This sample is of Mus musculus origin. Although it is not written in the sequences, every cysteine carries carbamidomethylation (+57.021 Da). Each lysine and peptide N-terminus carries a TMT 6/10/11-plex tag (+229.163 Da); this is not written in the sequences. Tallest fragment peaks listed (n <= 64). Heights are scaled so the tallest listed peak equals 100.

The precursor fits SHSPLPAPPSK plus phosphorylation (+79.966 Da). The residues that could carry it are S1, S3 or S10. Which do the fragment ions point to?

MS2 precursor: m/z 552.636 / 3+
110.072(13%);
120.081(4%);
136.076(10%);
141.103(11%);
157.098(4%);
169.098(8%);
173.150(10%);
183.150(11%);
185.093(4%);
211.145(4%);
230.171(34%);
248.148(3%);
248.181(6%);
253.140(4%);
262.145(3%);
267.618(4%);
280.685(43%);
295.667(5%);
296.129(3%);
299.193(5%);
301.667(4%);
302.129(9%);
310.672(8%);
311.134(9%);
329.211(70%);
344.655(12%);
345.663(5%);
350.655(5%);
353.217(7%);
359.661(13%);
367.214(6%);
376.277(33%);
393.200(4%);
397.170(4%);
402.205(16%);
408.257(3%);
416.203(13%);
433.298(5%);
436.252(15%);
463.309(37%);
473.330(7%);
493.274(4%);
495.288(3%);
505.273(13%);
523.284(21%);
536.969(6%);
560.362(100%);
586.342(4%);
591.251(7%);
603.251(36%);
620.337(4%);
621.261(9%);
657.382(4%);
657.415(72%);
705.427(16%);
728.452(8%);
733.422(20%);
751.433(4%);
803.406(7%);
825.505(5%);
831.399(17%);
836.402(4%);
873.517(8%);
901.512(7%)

Localization to S1 is in line with b2++ at 267.618 and b1 at 397.170; localization to S3 is not. The ions y4++ at 329.211, y3 at 560.362 and y4 at 657.415 fit S1 and not S10. Site assignment: S1 (S(+79.97)HSPLPAPPSK).

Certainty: 99%
Peak annotations: 560.36 (y3) | 657.42 (y4) | 329.21 (y4++) | 280.69 (y3++) | 463.31 (y2) | 603.25 (b3-H2O) | 230.17 (tag ion) | 376.28 (y1) | 523.28 (b3-H3PO4) | 733.42 (b5-H3PO4) | 831.40 (b5) | 436.25 (b2-H3PO4) | 110.07 (imm(H)) | 359.66 (b4++) | 416.20 (b5++) | 141.10 (internal PA-CO) | 183.15 (internal PL-CO) | 302.13 (b3-H2O++) | 311.13 (b3++) | 621.26 (b3) | 169.10 (internal PA) | 310.67 (b4-H3PO4++) | 728.45 (y5) | 901.51 (b7-H3PO4) | 803.41 (a5) | 367.21 (b5-H3PO4++) | 825.51 (y6) | 350.66 (b4-H2O++) | 397.17 (b1) | 211.15 (internal PL) | 620.34 (b4-H3PO4) | 267.62 (b2++) | 157.10 (internal SP-CO) | 185.09 (internal SP) | 262.15 (b3-H3PO4++)